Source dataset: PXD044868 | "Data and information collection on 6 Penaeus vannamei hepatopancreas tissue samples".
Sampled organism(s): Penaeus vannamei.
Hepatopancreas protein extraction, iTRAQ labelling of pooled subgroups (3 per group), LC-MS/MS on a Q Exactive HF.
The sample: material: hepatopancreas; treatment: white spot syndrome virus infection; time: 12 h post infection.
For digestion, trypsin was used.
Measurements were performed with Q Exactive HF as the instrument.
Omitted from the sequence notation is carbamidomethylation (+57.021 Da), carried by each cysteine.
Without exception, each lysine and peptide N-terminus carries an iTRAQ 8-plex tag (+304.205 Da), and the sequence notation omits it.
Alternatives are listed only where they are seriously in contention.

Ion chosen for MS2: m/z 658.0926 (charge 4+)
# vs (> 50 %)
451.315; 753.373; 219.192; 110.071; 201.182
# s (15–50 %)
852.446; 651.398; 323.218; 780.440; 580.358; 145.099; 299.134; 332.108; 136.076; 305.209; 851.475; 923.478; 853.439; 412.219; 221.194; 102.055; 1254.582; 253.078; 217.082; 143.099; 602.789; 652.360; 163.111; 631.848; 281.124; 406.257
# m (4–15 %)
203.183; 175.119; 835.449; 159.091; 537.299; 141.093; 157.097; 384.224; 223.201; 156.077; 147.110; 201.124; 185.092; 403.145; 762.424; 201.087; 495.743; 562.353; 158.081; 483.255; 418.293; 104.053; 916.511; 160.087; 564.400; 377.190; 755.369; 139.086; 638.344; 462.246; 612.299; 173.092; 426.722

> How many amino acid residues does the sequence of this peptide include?
It contains 19 residues.

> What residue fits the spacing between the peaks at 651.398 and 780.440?
For a gap of 129.042, the match is glutamate (E), with residue mass 129.043.

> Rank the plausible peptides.
TMTDVASEDIPSNLAEAEK (very strong, 99%)

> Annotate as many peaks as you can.
102.055 immonium E, 104.053 immonium M, 281.124 int(PSN-H2O), 299.134 int(PSN), 332.108 int(SED), 403.145 int(ASED), 406.257 b1+, 412.219 int(IPSN), 451.315 y1+, 483.255 int(PSNLA), 537.299 b2+, 562.353 y2-H2O+, 580.358 y2+, 612.299 int(PSNLAE), 631.848 y9++, 638.344 b3+, 651.398 y3+, 753.373 b4+, 762.424 y4-H2O+, 780.440 y4+, 851.475 y5+, 852.446 b5+, 923.478 b6+, 1254.582 b9+

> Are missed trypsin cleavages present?
Count: 0.

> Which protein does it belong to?
Spectrin beta chain (C7M84_024728, A0A423U089), residues 1076 to 1094.